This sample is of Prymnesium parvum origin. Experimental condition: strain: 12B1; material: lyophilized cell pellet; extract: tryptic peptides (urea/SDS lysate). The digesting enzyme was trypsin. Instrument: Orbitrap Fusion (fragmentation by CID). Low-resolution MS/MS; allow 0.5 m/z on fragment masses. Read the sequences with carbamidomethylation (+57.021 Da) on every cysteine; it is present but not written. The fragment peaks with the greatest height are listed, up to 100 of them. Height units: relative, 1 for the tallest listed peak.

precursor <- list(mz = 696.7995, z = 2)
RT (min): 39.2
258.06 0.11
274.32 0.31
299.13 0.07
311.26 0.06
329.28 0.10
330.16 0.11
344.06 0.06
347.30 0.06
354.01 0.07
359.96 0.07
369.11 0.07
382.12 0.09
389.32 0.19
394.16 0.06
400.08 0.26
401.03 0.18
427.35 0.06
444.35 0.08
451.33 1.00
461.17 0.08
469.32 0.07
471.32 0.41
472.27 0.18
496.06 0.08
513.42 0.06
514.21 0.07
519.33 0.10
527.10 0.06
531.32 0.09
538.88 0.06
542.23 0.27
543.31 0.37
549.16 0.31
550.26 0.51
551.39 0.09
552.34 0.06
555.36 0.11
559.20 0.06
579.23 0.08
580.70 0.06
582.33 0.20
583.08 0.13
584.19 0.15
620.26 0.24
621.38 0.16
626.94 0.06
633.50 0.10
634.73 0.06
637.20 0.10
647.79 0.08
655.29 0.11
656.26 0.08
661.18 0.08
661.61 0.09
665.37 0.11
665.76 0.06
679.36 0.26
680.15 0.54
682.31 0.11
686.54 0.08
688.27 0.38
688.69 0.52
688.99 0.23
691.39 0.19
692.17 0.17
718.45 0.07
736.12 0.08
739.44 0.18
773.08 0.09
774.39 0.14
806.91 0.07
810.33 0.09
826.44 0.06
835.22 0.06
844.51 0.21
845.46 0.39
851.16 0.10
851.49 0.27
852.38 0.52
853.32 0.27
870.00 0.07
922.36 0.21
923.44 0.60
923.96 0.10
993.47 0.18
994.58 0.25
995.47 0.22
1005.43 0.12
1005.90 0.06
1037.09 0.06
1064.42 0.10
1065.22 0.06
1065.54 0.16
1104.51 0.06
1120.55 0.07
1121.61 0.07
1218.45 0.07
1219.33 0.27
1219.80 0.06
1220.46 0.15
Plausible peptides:
  AADAAAACAACDVR 99%
PTMs: only the fixed ones
Elemental formula: C53H89N19O21S2
Calculated mass: 1391.5922 Da
Precursor mass error: -5.6 ppm
Share of listed intensity explained: 29%
Assigned peaks: b3 = 258.06; y2 = 274.32; b4-18 = 311.26; b4 = 329.28; b5-18 = 382.12; y3 = 389.32; b5 = 400.08; b6 = 471.32; a7 = 514.21; b7 = 542.23; y4 = 549.16; y5 = 620.26; p-18(2+) = 688.27; p-17(2+) = 688.69; y6 = 691.39; b10-18 = 826.44; b10 = 844.51; y7 = 851.49; y8 = 922.36; y9 = 993.47; y10 = 1064.42; b13 = 1218.45